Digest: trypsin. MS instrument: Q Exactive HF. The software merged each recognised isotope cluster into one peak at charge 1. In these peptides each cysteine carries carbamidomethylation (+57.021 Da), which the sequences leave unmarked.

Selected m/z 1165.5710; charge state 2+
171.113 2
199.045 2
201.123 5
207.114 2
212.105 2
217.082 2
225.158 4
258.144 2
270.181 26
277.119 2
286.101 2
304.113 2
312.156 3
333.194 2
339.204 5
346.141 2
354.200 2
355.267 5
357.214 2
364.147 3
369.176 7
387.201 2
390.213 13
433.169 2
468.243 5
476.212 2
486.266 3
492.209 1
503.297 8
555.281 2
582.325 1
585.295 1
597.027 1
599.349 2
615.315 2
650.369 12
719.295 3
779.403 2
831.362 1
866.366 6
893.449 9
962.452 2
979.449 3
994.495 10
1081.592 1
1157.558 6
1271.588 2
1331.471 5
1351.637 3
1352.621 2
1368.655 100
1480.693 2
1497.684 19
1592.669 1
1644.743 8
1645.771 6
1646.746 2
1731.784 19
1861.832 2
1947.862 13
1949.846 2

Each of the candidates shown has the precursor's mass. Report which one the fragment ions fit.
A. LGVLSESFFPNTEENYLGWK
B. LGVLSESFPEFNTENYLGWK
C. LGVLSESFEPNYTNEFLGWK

C, which is LGVLSESFEPNYTNEFLGWK. Ion types: b and y; matched: 10 for A, 11 for B and 17 for C.

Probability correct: 99%
Peak annotations:
1368.655	y11
270.181	b3
1731.784	y14
1497.684	y12
390.213	y3
1947.862	y16
650.369	y5
994.495	y8
893.449	y7
503.297	y4
1644.743	y13
1157.558	y9
201.123	internal LS
1351.637	y11-NH3
719.295	internal PNYTNE
486.266	y4-NH3
364.147	internal ESF
304.113	internal SES
357.214	internal GVLS
171.113	b2
779.403	y6
476.212	internal PNYT
217.082	internal SE
277.119	internal FE
286.101	internal SES-H2O
1271.588	y10
333.194	y2
346.141	internal ESF-H2O
599.349	b6
1480.693	y12-NH3
492.209	internal TNEF